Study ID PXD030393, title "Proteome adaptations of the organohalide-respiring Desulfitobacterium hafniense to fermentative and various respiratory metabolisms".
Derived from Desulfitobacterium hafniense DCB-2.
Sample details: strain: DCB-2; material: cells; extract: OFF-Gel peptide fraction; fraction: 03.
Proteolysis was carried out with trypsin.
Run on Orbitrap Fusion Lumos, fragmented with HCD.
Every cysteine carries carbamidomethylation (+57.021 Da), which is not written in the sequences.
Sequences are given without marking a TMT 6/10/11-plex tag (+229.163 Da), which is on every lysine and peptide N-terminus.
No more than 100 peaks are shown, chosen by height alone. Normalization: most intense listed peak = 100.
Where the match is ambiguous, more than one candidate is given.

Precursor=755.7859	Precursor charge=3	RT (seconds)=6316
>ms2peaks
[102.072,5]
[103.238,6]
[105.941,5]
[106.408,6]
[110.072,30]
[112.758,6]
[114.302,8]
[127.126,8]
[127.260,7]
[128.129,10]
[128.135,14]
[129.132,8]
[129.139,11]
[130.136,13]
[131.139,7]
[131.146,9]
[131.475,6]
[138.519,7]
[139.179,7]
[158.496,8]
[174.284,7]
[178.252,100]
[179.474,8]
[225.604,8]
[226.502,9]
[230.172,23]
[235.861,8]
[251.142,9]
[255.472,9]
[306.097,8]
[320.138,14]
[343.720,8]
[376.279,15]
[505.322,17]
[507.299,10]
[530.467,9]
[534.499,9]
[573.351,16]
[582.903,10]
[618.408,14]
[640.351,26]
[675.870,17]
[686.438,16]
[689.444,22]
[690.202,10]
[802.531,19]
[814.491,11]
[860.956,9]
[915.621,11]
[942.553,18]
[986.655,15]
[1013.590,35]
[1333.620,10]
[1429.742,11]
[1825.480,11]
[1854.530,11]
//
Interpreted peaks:
110.072 → Imm-H
127.126 → reporter
128.129 → reporter
128.135 → reporter
129.132 → reporter
129.139 → reporter
130.136 → reporter
131.139 → reporter
131.146 → reporter
230.172 → tag ion
376.279 → y1
505.322 → y2
573.351 → b3
618.408 → y3
640.351 → b9 2+
675.870 → b10 2+
686.438 → b4
689.444 → y4
802.531 → y5
814.491 → b5
915.621 → y6
942.553 → b6
986.655 → y7
1013.590 → b7
Interpretation: ELTLQQAHEALLAIEK - confident, 99%
Mods: only the fixed ones
Matched intensity: 52%
Bond coverage: 12 of 15
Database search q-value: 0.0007
Source protein: Threonine/serine exporter-like N-terminal domain-containing protein (Dhaf_0768, B8FW46)
Position in protein: 97-112
Precursor neutral mass: 2264.336 Da